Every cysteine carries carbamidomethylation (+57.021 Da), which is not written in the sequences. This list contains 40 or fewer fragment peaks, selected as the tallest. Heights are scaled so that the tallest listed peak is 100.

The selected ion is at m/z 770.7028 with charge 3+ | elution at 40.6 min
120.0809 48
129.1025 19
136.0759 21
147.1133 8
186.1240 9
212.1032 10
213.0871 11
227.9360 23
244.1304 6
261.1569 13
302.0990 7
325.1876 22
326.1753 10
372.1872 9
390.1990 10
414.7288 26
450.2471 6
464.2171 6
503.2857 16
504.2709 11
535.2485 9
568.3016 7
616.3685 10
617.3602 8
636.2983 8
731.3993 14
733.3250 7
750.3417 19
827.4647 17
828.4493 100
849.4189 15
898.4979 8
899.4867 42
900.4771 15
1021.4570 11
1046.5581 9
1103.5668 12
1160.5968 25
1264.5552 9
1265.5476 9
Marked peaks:
120.0809: imm(F)
129.1025: y1-H2O+
136.0759: imm(Y)
147.1133: y1+
186.1240: internal-GK
213.0871: internal-PN[Deamidated]
244.1304: y2-NH3+
261.1569: y2+
302.0990: internal-GDE
372.1872: y3-H2O+
390.1990: y3+
414.7288: y7++
450.2471: y8++
464.2171: b4+
503.2857: y4+
535.2485: b5+
568.3016: internal-PN[Deamidated]ILE
616.3685: y5+
636.2983: b6+
731.3993: y6+
733.3250: b7-NH3+
750.3417: b7+
828.4493: y7+
849.4189: b8+
899.4867: y8+
1021.4570: b10+
1046.5581: y9+
1103.5668: y10+
1160.5968: y11+
1264.5552: b13+
1265.5476: b13+ iso1
Peptide: YGKDATNVGDEGGFAPN[Deamidated]ILENK (very high)
Chemical formula: C100H152N26O37
Theoretical neutral mass: 2309.0812 Da
Observed mass: 2309.087 Da
Stretches of unproven order: Y1-D4, G9-D10

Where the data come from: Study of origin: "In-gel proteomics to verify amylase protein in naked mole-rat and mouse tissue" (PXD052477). Species listed for the study: Mus musculus and Heterocephalus glaber. Experimental condition: extract: in-gel tryptic digest. The digestion used trypsin. The instrument in this experiment was Orbitrap Exploris 480; ions were fragmented by HCD.